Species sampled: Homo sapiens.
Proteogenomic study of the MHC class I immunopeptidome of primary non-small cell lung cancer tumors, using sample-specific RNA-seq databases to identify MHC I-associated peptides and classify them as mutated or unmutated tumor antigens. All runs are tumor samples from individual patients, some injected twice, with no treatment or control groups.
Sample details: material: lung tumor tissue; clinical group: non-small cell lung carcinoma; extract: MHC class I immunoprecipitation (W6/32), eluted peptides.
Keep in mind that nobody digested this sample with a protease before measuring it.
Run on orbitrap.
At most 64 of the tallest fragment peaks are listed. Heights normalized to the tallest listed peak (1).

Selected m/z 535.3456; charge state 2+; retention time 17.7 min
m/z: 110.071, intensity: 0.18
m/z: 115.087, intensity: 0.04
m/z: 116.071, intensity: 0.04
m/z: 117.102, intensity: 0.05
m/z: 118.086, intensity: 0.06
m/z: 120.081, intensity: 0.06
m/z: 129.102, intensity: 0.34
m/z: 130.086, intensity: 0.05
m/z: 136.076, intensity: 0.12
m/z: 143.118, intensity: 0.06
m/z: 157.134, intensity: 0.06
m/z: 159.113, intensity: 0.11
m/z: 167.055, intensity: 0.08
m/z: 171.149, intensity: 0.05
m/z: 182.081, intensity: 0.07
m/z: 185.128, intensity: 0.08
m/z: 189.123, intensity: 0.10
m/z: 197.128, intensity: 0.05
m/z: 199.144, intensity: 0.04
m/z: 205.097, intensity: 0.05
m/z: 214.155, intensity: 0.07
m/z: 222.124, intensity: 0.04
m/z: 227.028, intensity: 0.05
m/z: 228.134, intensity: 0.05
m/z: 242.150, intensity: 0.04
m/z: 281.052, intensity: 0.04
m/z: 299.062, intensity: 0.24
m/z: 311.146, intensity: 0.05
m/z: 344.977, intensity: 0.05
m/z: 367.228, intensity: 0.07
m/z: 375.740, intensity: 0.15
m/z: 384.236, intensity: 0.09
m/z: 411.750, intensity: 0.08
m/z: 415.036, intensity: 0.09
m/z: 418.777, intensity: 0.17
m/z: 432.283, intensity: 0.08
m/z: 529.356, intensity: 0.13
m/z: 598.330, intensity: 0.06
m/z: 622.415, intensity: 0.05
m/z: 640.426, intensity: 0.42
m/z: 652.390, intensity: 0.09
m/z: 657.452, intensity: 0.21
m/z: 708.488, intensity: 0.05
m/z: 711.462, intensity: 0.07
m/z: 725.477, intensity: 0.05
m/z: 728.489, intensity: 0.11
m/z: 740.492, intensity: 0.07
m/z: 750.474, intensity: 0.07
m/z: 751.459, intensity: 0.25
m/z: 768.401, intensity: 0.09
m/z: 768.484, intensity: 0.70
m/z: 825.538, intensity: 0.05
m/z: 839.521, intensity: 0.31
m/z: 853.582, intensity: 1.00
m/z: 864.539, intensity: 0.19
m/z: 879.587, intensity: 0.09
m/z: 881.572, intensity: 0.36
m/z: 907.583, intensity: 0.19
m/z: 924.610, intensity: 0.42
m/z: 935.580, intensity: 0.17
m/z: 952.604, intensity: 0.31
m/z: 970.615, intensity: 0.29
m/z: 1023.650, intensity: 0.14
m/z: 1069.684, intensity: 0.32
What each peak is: 118.09 y1, 189.12 y2, 970.62 y8, 228.13 b2, 384.24 b3, 640.43 b5, 768.48 b6, 881.57 b7, 952.60 b8, 825.54 y7-NH3, 622.42 b5-H2O, 750.47 b6-H2O, 751.46 b6-NH3, 375.74 b6-H2O²⁺, 864.54 b7-NH3, 432.28 b7-H2O²⁺, 935.58 b8-NH3, 740.49 a6, 924.61 a8, 1069.68 precursor
Peptide matches:
1. VQRKKQIAV	near certain
Elemental formula: C47H88N16O12 | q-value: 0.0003 | Organism: Homo sapiens | Neutral mass: 1068.677 Da | Order not shown by the fragments: none